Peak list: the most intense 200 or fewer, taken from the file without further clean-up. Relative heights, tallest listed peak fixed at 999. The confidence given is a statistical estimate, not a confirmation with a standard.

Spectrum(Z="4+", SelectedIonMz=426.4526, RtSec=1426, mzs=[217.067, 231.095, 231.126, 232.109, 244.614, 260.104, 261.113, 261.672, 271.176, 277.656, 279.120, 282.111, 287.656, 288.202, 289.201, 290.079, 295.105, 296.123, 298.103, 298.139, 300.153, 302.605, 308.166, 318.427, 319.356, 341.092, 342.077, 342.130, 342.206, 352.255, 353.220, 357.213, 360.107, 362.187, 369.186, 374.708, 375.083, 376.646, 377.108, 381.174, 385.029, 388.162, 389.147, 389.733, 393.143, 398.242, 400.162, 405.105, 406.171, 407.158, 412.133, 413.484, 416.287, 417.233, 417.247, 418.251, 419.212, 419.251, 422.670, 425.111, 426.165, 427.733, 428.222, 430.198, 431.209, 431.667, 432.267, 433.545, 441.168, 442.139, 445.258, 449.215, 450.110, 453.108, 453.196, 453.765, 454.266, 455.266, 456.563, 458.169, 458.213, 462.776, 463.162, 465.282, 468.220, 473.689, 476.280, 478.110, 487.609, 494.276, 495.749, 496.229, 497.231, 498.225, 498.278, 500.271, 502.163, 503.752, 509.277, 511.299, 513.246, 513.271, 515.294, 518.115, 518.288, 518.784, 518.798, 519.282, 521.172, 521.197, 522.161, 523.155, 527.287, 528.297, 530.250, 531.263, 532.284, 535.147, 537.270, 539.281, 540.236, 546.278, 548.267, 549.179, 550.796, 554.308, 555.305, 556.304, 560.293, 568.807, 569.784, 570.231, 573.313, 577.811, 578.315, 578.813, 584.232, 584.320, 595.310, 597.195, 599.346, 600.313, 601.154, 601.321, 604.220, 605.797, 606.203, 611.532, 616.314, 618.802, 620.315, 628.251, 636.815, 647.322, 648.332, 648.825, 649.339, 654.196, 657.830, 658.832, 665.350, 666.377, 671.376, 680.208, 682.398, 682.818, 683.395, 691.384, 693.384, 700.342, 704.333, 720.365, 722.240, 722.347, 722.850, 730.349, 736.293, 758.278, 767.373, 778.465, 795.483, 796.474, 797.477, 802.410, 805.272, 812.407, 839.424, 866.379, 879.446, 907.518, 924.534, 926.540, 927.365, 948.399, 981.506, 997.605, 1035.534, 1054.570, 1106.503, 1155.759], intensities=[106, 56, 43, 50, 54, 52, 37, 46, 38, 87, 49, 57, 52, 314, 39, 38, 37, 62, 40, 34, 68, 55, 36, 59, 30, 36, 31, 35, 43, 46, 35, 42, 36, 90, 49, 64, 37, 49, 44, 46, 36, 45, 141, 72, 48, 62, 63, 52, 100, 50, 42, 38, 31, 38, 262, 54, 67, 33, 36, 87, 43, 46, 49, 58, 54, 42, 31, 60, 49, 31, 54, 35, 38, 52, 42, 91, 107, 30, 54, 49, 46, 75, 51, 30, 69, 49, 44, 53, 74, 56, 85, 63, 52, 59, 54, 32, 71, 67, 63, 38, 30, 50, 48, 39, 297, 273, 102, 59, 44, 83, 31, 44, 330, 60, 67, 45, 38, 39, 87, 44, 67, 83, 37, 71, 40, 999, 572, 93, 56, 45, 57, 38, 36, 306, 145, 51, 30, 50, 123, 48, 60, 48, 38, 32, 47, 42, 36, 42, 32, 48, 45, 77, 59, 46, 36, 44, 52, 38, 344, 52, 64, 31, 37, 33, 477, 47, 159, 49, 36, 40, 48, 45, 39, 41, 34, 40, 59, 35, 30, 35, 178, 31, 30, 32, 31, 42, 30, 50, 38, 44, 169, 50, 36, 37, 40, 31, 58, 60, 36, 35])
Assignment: VC[Carbamidomethyl]EC[Carbamidomethyl]TEELKHELR
Confidence: 99%
Modifications: carbamidomethylation on C2 and carbamidomethylation on C4
Molecular formula: C69H115N21O25S2
Intensity explained: 37%
Precursor neutral mass: 1701.781 Da
Peak identities: 288.20 [y2]; 417.25 [y3]; 554.31 [y4]; 277.66 [y4++]; 682.40 [y5]; 795.48 [y6]; 398.24 [y6++]; 924.53 [y7]; 527.29 [y8++]; 577.81 [y9++]; 657.83 [y10++]; 722.35 [y11++]; 260.10 [b2]; 389.15 [b3]; 549.18 [b4]; 271.18 [y2-NH3]; 537.27 [y4-NH3]; 778.47 [y6-NH3]; 389.73 [y6-NH3++]; 453.77 [y7-H2O++]; 518.29 [y8-H2O++]; 568.81 [y9-H2O++]; 648.83 [y10-H2O++]; 232.11 [a2]; 231.10 [int. TE]; 290.08 [int. C[Carbamidomethyl]E]; 450.11 [int. C[Carbamidomethyl]EC[Carbamidomethyl]]; 500.27 [int. EELK]; 418.25 [y3 13C]; 578.32 [y9++ 13C]; 578.81 [y9++ 13C2]; 683.40 [y5 13C]; 722.85 [y11++ 13C]

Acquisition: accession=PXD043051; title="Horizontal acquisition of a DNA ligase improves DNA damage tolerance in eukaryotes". Species: Adineta vaga. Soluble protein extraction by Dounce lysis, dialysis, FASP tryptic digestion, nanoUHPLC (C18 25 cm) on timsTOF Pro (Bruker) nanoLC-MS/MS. Recorded for this sample: material: whole animal soluble protein extract. The protease used was trypsin. The instrument in this experiment was timsTOF Pro.